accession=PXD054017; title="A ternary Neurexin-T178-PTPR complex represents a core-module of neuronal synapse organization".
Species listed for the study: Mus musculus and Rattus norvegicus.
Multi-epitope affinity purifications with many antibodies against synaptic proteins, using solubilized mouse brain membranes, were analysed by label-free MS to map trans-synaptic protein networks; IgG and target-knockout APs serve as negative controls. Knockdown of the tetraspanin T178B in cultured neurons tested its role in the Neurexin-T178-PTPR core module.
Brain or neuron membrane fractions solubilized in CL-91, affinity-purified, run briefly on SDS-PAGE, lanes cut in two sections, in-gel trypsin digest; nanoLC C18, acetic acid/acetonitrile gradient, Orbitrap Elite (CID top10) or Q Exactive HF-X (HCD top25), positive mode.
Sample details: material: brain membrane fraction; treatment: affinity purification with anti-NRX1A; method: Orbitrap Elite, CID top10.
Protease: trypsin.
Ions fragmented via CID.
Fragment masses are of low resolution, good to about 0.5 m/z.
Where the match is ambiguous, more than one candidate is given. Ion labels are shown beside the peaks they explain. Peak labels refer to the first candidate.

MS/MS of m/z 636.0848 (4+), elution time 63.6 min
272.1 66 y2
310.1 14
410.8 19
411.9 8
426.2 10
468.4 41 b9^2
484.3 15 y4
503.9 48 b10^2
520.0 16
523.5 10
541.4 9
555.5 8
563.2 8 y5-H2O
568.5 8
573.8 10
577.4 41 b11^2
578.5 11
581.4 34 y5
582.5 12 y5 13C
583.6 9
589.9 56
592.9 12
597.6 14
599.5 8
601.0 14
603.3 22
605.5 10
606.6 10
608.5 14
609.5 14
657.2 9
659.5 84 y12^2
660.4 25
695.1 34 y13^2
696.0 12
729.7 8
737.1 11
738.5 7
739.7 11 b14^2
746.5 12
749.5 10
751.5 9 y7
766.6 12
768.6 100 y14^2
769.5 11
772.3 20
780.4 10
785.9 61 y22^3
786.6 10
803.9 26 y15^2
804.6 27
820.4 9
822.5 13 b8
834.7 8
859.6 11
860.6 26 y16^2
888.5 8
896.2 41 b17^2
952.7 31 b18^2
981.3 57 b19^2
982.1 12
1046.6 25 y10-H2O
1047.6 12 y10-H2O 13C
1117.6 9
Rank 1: ADPGRDPLLAFAPRPSELGPPDPR 99%
Modified residues: none
Chemical formula: C113H177N33O34
Theoretical neutral mass: 2540.3136 Da
Precursor mass error: -1.4 ppm
Matched intensity: 59%
Bonds covered: 12 of 23
Organism: Mus musculus
Neutral mass: 2540.310 Da
Residues the ladder does not order: A1-D2, P3-L8, P13-R14, P15-E17, P21-D22, P23-R24